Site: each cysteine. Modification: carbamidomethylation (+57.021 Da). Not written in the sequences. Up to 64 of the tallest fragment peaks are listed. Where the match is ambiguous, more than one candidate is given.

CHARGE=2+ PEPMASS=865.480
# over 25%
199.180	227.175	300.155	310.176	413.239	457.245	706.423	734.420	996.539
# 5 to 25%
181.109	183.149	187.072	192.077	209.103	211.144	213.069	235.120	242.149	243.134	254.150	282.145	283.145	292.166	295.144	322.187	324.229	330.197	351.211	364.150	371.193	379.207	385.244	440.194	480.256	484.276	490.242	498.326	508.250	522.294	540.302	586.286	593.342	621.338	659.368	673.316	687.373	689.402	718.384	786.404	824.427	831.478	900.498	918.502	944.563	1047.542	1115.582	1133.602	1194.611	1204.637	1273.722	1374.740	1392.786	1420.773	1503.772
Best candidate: LIEGIAHPILSEFYK (99%)
Chemical formula: C83H128N18O22; Theoretical neutral mass: 1728.9451 Da; Intensity explained: 79%; Backbone bonds with an ion: 12 of 14; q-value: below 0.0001; Protein match: Heat shock 70 kDa protein (LMXM_26_1240, E9AYA3); Position in protein: 599-613; Taxon: Leishmania mexicana; Measured neutral mass: 1728.945 Da
Assigned peaks: 310.18 [y2], 457.25 [y3], 586.29 [y4], 673.32 [y5], 786.40 [y6], 996.54 [y8], 1133.60 [y9], 1204.64 [y10], 659.37 [y11++], 1374.74 [y12], 1503.77 [y13], 227.18 [b2], 413.24 [b4], 734.42 [b7], 831.48 [b8], 944.56 [b9], 1273.72 [b12], 1420.77 [b13], 292.17 [y2-H2O], 1115.58 [y9-H2O], 199.18 [a2], 385.24 [a4], 706.42 [a7], 1392.79 [a13], 181.11 [int(AH-CO)], 183.15 [int(PI-CO)], 187.07 [int(EG)], 209.10 [int(AH)], 211.14 [int(PI)], 235.12 [int(HP)], 242.15 [int(GIA)], 243.13 [int(IE)], 282.15 [int(IEG-H2O)], 300.16 [int(IEG)], 322.19 [int(IAH)], 324.23 [int(PIL)], 364.15 [int(SEF)], 371.19 [int(EGIA)], 379.21 [int(GIAH)], 540.30 [int(PILSE)], 687.37 [int(PILSEF)]

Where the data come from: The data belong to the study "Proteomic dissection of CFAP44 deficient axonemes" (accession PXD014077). Source species: Leishmania mexicana MHOM/GT/2001/U1103. Sample conditions: strain: MHOM/GT/2001/U1103 Cas9 T7; material: flagellar skeletons (axonemes) of promastigotes; genotype: parental (Cas9 T7); extract: detergent- and salt-insoluble flagellar skeleton fraction. Proteolysis was carried out with trypsin. The instrument in this experiment was Q Exactive; ions were fragmented by HCD.